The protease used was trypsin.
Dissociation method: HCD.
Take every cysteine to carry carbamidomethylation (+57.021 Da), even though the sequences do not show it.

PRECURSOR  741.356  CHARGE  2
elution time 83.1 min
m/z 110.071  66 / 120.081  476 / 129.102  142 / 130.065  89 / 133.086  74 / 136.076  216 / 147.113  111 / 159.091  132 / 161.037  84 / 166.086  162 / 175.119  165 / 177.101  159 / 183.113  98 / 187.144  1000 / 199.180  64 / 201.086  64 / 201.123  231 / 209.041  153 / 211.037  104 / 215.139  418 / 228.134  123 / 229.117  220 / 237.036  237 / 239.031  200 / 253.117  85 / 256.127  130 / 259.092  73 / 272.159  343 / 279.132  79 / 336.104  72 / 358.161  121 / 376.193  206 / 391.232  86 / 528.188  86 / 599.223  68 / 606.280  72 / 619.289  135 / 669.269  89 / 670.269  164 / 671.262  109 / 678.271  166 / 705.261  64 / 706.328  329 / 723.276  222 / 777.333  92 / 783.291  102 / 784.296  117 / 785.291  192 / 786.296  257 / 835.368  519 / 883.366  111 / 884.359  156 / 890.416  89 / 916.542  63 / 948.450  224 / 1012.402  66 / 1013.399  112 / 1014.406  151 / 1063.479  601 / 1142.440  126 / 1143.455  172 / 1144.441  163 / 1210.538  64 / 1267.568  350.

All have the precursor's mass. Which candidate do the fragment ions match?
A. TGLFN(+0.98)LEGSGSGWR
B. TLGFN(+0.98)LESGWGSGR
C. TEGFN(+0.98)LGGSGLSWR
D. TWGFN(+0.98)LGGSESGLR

Answer: B (TLGFN(+0.98)LESGWGSGR).

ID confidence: confident
Fragment matches: 120.08 = immonium F, 159.09 = immonium W, 175.12 = y1, 187.14 = a2, 201.12 = int. N(+0.98)L-CO, 215.14 = b2, 229.12 = int. N(+0.98)L, 272.16 = b3, 358.16 = int. N(+0.98)LE, 376.19 = y4, 619.29 = y6, 706.33 = y7, 835.37 = y8, 948.45 = y9, 1063.48 = y10, 1210.54 = y11, 1267.57 = y12